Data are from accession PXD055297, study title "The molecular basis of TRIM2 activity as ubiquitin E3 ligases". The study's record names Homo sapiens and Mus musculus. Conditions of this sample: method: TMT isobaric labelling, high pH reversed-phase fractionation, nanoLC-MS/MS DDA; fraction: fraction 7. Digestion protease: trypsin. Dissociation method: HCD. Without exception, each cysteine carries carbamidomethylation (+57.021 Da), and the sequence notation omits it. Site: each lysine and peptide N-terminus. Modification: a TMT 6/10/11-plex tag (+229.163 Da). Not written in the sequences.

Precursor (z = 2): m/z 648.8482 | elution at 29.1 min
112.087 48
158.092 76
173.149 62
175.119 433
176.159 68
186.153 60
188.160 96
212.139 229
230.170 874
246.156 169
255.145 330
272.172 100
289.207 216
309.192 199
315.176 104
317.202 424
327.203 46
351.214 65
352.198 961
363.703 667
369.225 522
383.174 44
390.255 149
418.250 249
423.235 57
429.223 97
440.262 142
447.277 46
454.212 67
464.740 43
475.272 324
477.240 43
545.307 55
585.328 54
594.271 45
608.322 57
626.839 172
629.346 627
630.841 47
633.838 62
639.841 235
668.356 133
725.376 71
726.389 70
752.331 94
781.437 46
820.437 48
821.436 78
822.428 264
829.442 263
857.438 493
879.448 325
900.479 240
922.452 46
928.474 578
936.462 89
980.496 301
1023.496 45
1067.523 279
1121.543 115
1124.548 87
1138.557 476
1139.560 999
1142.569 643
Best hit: STGPGPMAPPR (confidence 99%)
Calculated monoisotopic mass: 1295.6859 Da
Mass error: -3.1 ppm
Matched intensity: 61%
Backbone bonds with an ion: 9 of 10
Protein: Transcription intermediary factor 1-beta (Trim28, Q62318)
Location: 418-428
Measured neutral mass: 1295.682 Da
Order not shown by the fragments: P6-M7
Fragment matches: 352.198 [y3-NH3], 230.170 [cleaved tag], 629.346 [b5], 928.474 [b8], 369.225 [y3], 857.438 [b7], 175.119 [y1], 317.202 [b1], 255.145 [y2-NH3], 879.448 [y9], 475.272 [b3], 980.496 [y10], 822.428 [y8], 829.442 [a7], 418.250 [b2], 900.479 [a8], 639.841 [prec-H2O^2], 289.207 [a1], 390.255 [a2], 440.262 [y4], 668.356 [y6], 272.172 [y2], 158.092 [y1-NH3], 725.376 [y7], 454.212 [int(PGPMA)], 351.214 [y3-H2O], 423.235 [y4-NH3], 112.087 [imm R-NH3], 447.277 [a3], 383.174 [int(PGPM)]